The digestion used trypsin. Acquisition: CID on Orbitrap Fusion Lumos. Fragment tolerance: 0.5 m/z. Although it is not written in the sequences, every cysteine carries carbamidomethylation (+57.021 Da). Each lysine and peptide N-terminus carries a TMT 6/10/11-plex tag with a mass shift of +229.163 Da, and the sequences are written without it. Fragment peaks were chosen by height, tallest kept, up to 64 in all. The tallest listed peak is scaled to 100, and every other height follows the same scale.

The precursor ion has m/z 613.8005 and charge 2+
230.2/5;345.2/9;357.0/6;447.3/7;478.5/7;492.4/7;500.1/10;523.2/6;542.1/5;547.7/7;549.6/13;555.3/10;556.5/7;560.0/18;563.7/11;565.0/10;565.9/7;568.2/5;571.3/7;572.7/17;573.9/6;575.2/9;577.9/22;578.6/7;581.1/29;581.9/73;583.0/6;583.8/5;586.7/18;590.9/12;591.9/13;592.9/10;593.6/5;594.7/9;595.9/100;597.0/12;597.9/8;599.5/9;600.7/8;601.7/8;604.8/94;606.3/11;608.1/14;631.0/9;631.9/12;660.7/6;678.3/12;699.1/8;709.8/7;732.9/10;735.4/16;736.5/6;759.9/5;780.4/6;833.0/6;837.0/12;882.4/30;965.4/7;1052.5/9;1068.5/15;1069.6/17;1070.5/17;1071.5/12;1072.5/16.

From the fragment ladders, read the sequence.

Since the precursor at m/z 613.8005 has charge 2+, its neutral mass is 1225.586 Da.

Stepping through the y ions from the C-terminus, beginning from water plus a proton (19.018):
y? 447.3: +428.3 = perhaps A + K(+229.16) (order unknown)
y? 678.3: +231.0 = perhaps A + C(+57.02) (order unknown)
y? 735.4: +57.1 = G
y? 882.4: +147.0 = F
MH+ minus the last y ion: 344.2 = D with the terminal +229.16

b ions, from the N-terminus, starting at a proton (1.007):
b1 345.2: +344.2 = D with the terminal +229.16
b2 492.4: +147.2 = F
b? 606.3: +113.9 = a mass that would fit N, or G + G
b? 780.4: +174.1 = a mass that would fit S + S
b? 965.4: +185.0 = perhaps A + N, or G + Q (order unknown)
b? 1052.5: +87.1 = S
Gap from the last b ion to MH+ - H2O: 156.1 = R

From b 606.3, y 678.3 and the neutral mass: 57.0 = G

That gives DFGG[174.1][185.0]SR; these steps do not settle the rest.

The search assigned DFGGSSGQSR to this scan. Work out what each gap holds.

- SS: calculated 174.064, observed 174.1
- GQ: calculated 185.080, observed 185.0
Total: 1225.589 Da calculated, 1225.586 Da from the precursor.

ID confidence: confident
Peak assignments: b1 at 345.2, y4 at 447.3, b2 at 492.4, parent-18^2 at 604.8, b4 at 606.3, y7 at 678.3, y8 at 735.4, y8 M+1 at 736.5, b6 at 780.4, y9 at 882.4, b8 at 965.4, b9 at 1052.5